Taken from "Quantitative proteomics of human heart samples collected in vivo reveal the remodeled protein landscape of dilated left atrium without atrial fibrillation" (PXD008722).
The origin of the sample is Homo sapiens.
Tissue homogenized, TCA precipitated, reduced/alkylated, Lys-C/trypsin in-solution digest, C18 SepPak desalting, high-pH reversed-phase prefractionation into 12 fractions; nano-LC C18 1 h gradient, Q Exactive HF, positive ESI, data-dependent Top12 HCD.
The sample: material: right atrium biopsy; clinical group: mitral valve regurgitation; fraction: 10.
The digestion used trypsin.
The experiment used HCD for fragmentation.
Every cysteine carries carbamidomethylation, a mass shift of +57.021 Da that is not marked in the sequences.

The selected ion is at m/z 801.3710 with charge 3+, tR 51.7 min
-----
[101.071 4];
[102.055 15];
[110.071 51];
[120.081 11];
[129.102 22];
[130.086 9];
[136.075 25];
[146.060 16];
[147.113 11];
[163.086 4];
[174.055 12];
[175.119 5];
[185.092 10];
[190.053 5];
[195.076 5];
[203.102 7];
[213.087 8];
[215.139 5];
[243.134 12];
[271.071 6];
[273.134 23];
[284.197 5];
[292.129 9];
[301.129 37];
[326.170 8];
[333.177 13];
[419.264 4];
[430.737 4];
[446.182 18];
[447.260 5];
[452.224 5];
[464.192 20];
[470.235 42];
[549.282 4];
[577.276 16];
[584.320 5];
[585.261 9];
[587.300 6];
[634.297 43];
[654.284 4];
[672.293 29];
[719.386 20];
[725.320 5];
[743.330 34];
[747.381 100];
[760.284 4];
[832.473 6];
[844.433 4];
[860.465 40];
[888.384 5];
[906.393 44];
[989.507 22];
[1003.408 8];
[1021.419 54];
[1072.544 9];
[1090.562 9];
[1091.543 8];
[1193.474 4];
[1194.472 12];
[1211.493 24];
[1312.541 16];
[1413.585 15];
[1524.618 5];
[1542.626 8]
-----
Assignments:
147.113 → y1
333.177 → y3
470.235 → y4
585.261 → y5
672.293 → y6
743.330 → y7
906.393 → y8
1021.419 → y9
1211.493 → y10
1312.541 → y11
1413.585 → y12
1542.626 → y13
301.129 → b2
464.192 → b3
577.276 → b4
634.297 → b5
747.381 → b6
860.465 → b7
430.737 → b7++
989.507 → b8
1090.562 → b9
129.102 → y1-H2O
130.086 → y1-NH3
452.224 → y4-H2O
654.284 → y6-H2O
725.320 → y7-H2O
888.384 → y8-H2O
1003.408 → y9-H2O
1193.474 → y10-H2O
1194.472 → y10-NH3
1524.618 → y13-H2O
446.182 → b3-H2O
1072.544 → b9-H2O
587.300 → b10-H2O++
273.134 → a2
549.282 → a4
719.386 → a6
832.473 → a7
185.092 → int. TT-H2O
203.102 → int. TT
215.139 → int. IE-CO
243.134 → int. IE
284.197 → int. IGI
292.129 → int. TW(+3.99)
447.260 → int. YIGI
102.055 → imm(E)
110.071 → imm(H)
136.075 → imm(Y)
Possible peptides:
1. HYYIGIIETTW(+3.99)DYASDHGEK | 90%
Mods: oxidation to kynurenine on W11; Theoretical neutral mass: 2401.0863 Da; Bonds covered: 17 of 19; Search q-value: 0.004; Source protein: Ceruloplasmin (CP, P00450); Location: 23-42; Taxon: Homo sapiens; Observed mass: 2401.091 Da; Order not shown by the fragments: H1-Y2, G18-E19